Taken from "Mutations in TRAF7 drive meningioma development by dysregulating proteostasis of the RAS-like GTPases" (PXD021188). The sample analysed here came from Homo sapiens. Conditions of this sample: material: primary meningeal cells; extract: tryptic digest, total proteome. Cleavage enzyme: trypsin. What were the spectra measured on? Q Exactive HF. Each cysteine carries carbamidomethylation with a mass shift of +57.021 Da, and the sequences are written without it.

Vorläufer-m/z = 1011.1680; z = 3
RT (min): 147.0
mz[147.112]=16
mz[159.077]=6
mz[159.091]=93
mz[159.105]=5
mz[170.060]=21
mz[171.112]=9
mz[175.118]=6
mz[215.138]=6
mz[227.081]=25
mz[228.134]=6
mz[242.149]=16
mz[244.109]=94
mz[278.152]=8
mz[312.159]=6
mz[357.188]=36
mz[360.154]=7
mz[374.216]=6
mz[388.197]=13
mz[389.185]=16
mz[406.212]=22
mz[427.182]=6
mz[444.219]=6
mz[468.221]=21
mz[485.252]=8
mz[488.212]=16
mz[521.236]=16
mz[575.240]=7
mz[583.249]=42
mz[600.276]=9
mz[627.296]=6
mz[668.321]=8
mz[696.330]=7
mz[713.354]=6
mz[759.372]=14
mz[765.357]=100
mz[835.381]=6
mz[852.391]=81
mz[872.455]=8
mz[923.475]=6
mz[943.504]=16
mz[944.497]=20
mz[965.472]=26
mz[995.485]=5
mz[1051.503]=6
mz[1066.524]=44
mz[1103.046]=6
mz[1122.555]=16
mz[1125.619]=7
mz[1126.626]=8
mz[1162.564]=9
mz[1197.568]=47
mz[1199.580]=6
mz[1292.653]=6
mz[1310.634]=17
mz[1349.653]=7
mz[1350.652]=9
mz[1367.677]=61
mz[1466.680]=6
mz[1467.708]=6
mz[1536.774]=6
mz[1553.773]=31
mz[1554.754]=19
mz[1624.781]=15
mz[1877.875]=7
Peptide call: WGLQDIDTIIDHASVGIMTLSPFDQMK (0.99)
PTMs: none; Formula: C135H211N33O42S2; Monoisotopic mass: 3030.4831 Da; Intensity explained: 78%; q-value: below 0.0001; Measured neutral mass: 3030.482 Da
Interpreted peaks:
- y1, 147.112
- y2, 278.152
- y3, 406.212
- y4, 521.236
- y6, 765.357
- y7, 852.391
- y8, 965.472
- y9, 1066.524
- y10, 1197.568
- y11, 1310.634
- y12, 1367.677
- y14, 1553.773
- y15, 1624.781
- y18++, 995.485
- b2, 244.109
- b3, 357.188
- b4, 485.252
- b5, 600.276
- b6, 713.354
- y3-H2O, 388.197
- y3-NH3, 389.185
- y7-NH3, 835.381
- y11-H2O, 1292.653
- y12-H2O, 1349.653
- y12-NH3, 1350.652
- y14-NH3, 1536.774
- b4-NH3, 468.221
- b5-NH3, 583.249
- b6-NH3, 696.330
- AS internal, 159.077
- GL internal, 171.112
- TI internal, 215.138
- LQ internal, 242.149
- PFD internal, 360.154
- PFDQ internal, 488.212
- immonium W, 159.091